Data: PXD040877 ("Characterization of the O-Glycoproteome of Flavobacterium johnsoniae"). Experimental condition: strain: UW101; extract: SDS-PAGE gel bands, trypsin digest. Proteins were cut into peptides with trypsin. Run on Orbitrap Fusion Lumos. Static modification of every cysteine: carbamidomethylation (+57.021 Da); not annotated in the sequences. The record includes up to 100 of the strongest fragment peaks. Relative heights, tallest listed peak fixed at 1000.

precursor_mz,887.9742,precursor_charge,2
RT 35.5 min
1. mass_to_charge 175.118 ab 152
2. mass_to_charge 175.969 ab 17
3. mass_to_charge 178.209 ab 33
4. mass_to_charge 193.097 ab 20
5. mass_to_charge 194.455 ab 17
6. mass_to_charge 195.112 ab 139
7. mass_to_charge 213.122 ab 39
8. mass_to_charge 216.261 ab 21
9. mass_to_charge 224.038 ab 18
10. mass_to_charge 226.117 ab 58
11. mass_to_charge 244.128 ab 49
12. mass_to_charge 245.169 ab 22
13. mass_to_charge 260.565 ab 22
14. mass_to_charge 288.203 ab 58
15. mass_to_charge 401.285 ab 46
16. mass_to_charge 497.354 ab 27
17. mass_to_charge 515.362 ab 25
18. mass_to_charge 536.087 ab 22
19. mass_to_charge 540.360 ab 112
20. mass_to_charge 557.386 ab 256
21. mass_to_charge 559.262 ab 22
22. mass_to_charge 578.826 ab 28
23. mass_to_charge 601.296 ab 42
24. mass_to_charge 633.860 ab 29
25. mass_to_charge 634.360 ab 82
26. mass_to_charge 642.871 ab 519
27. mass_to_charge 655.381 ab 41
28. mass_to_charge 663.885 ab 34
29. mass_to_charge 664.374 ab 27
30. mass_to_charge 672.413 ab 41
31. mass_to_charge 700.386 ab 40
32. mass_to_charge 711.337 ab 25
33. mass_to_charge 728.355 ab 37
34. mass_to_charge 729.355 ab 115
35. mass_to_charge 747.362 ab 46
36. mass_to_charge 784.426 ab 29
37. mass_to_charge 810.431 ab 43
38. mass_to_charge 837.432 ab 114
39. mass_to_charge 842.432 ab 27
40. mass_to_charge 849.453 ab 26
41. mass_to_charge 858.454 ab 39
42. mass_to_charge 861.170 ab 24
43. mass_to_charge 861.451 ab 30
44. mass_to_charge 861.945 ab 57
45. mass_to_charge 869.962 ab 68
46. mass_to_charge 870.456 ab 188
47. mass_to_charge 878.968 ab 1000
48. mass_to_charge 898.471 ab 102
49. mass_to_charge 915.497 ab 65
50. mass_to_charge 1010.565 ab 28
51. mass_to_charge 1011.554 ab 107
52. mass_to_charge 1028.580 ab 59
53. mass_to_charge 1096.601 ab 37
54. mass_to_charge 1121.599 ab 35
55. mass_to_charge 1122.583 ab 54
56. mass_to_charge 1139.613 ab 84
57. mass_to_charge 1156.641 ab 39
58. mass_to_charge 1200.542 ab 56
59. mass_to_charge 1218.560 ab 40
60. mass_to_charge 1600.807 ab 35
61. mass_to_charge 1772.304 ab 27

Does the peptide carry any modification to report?
Yes, namely acetylation on the N-terminus.

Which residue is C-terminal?
The residue is arginine (R).

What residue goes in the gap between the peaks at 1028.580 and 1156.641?
The peaks are 128.061 apart, matching glutamine (Q) with residue mass 128.059.

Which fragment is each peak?
175.118 y1 +R; 288.203 y2 +I; 557.386 y4 +LR; 672.413 y5 +D; 915.497 y7 +NE; 1028.580 y8 +L; 1156.641 y9 +Q; 578.826 y9(2+); 642.871 y10(2+) +K; 700.386 y11(2+) +D; 810.431 y13(2+) +GY; 213.122 b2 +[+42.0106]-LG; 747.362 b6; 1218.560 b10; 540.360 y4-NH3; 655.381 y5-NH3; 784.426 y6-NH3; 898.471 y7-NH3; 1010.565 y8-H2O; 1011.554 y8-NH3; 1139.613 y9-NH3; 633.860 y10-H2O(2+); 634.360 y10-NH3(2+); 195.112 b2-H2O; 601.296 b5-H2O; 729.355 b6-H2O; 842.432 b7-H2O; 1200.542 b10-H2O; 878.968 precursor-H2O(2+); 244.128 internal-DK

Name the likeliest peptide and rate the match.
* [+42.0106]-LGYDKQLNEDLRIR [0.90]

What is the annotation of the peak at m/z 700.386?
m/z 700.386 corresponds to y11(2+), i.e. the last 11 residues (DKQLNEDLRIR), charge 2+.

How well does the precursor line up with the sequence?
Since the calculated m/z is 887.9759, the error works out to -2.0 ppm.

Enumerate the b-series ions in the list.
b2, b6 and b10.